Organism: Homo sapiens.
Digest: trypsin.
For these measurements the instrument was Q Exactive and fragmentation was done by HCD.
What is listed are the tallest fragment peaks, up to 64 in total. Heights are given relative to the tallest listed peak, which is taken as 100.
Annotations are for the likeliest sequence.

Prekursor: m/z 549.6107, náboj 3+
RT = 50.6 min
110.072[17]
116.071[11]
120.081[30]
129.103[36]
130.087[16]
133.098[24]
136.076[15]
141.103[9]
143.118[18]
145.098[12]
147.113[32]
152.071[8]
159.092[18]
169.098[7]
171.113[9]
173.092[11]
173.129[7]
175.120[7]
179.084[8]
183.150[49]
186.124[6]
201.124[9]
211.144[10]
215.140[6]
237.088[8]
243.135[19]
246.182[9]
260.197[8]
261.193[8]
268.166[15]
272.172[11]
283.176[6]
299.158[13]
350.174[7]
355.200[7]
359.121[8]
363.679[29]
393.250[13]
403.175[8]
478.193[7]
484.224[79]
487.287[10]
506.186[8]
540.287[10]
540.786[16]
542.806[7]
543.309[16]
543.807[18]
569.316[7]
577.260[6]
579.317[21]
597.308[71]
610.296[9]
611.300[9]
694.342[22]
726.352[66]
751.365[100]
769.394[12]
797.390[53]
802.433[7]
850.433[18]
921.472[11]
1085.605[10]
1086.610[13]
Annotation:
147.113  y1 +K
246.182  y2 +V
393.250  y3 +F
579.317  y5 +GE
694.342  y6 +D
751.365  y7 +G
850.433  y8 +V
921.472  y9 +A
484.224  b5
597.308  b6 +L
726.352  b7 +E
797.390  b8 +A
129.103  y1-H2O
130.087  y1-NH3
569.316  a6
769.394  a8
143.118  internal AV-CO
171.113  internal AV
215.140  internal LE-CO
243.135  internal LE
359.121  internal GDGE
120.081  imm. F
Hits:
1. M[+15.9949]GT[-18.0106]PVLEAVGDGEFVK, likely
2. MGT[-18.0106]P[+15.9949]VLEAVGDGEFVK, long shot